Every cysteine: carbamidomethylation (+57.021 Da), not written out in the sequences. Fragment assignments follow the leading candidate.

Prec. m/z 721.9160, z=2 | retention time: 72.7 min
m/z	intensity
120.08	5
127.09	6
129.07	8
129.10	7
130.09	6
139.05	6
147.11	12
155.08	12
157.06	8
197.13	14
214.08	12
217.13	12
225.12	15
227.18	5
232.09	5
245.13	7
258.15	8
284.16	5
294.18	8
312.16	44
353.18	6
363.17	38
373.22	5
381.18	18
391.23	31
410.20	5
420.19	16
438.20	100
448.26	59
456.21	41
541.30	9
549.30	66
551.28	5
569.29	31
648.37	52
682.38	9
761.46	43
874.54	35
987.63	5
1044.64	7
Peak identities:
y1	147.11
y2	294.18
y3	391.23
y4	448.26
y5	549.30
y6	648.37
y7	761.46
y8	874.54
y9	987.63
y10	1044.64
b2	225.12
b3	312.16
b5	456.21
b6	569.29
b7	682.38
y1-H2O	129.10
y1-NH3	130.09
y3-H2O	373.22
b4-H2O	381.18
b5-H2O	438.20
b6-H2O	551.28
a2	197.13
a3	284.16
a6	541.30
internal GP-CO	127.09
internal GP	155.08
internal SSG-H2O	214.08
internal PF-CO	217.13
internal LL	227.18
internal SSG	232.09
internal PF	245.13
internal SGL	258.15
imm F	120.08
Candidate sequences:
1. (pyro)-QLSSGLLLVTGPFK (99%)
Modifications: cyclisation to pyroglutamate on the N-terminus
Molecular formula: C68H111N15O19
Calculated monoisotopic mass: 1441.8181 Da
Mass error: -0.4 ppm
Intensity explained: 89%
Order taken from the database: Q1-L2

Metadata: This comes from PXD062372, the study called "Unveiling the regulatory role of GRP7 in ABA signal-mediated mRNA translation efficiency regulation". The sample originates from Arabidopsis thaliana. The study examines how abscisic acid signalling regulates mRNA translation efficiency in Arabidopsis through the RNA-binding proteins GRP7 and GRP8. In this proteomics part, FLAG-tagged ribosomal protein eL18 was immunoprecipitated from transgenic seedlings to identify ribosome-associated proteins, with wild-type Col-0 seedlings as the negative control. enzyme=trypsin. Tandem mass spectra were obtained by HCD.